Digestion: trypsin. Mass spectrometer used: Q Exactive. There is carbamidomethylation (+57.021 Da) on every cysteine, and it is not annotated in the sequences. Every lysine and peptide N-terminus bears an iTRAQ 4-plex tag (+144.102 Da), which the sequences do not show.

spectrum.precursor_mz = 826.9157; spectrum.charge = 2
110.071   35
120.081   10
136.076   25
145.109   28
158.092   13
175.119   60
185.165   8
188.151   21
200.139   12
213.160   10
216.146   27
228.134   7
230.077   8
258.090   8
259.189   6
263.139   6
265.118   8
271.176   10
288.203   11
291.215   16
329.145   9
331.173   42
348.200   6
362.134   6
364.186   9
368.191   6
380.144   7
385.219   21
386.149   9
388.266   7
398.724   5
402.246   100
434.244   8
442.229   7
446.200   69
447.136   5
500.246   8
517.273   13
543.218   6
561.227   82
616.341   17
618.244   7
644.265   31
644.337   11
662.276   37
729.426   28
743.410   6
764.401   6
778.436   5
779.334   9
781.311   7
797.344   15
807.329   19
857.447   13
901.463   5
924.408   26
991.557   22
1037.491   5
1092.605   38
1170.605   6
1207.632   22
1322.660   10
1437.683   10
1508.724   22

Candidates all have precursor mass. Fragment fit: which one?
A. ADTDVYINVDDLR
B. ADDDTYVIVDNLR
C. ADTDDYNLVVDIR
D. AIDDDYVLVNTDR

B
b and y ions with a match: 6 for A, 18 for B, 8 for C and 3 for D.

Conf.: secure, 99%
Marked peaks:
y3: 402.25
b4: 561.23
b3: 446.20
y1: 175.12
b2: 331.17
y9: 1092.61
b5: 662.28
b5-H2O: 644.27
intact tag: 145.11
y6: 729.43
b1: 216.15
b7: 924.41
imm Y: 136.08
y10: 1207.63
y8: 991.56
a1: 188.15
y3-NH3: 385.22
b6-H2O: 807.33
y5: 616.34
y1-NH3: 158.09
y4: 517.27
int(NL-CO): 200.14
y2: 288.20
y12: 1437.68
y11: 1322.66
int(VI): 213.16
y2-NH3: 271.18
int(VDN): 329.15
int(TYV): 364.19
int(DN): 230.08
int(VI-CO): 185.17
y4-NH3: 500.25
int(TY): 265.12
int(NL): 228.13
int(DTY): 380.14
int(IVDN): 442.23
b4-H2O: 543.22
int(DTY-H2O): 362.13
int(YV): 263.14
b8: 1037.49
int(DDDT): 447.14